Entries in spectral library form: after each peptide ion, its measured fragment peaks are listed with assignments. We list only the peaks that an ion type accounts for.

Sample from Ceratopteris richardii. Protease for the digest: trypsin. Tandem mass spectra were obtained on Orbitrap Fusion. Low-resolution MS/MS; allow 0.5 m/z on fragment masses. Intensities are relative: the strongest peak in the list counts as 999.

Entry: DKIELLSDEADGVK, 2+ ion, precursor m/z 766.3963
> 618.4 | 150 y6
> 712.4 | 307 b6
> 713.4 | 185 b6 13C
> 757.6 | 999 prec-18^2
> 820.3 | 644 y8
> 933.3 | 557 y9
> 934.4 | 410 y9 13C
> 1046.4 | 435 y10
> 1175.5 | 647 y11
> 1176.5 | 331 y11 13C
> 1229.6 | 227 b11
> 1230.7 | 155 b11 13C
> 1288.6 | 467 y12
> 1289.6 | 214 y12 13C
ID confidence: 0.99

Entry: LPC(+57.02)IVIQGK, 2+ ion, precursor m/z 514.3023
> 371.2 | 59 b3
> 409.3 | 230 y7^2
> 445.3 | 67 y4
> 457.9 | 999 y8^2
> 544.3 | 139 y5
> 545.3 | 68 y5 13C
> 657.3 | 106 y6
> 800.3 | 285 y7-17
> 801.3 | 129 y7-17 13C
> 817.3 | 187 y7
> 818.3 | 74 y7 13C
ID confidence: 0.99

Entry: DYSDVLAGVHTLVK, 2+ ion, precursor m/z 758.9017
> 460.3 | 176 y4
> 580.2 | 336 b5
> 597.4 | 302 y5
> 619.8 | 227 y12^2
> 693.3 | 311 b6
> 696.5 | 213 y6
> 735.5 | 250 y7-18
> 746.3 | 387 b7-18
> 750.0 | 999 prec-18^2
> 824.5 | 616 y8
> 825.5 | 174 y8 13C
> 937.6 | 792 y9
> 938.6 | 313 y9 13C
> 1036.6 | 212 y10
> 1370.6 | 294 b13
ID confidence: 0.99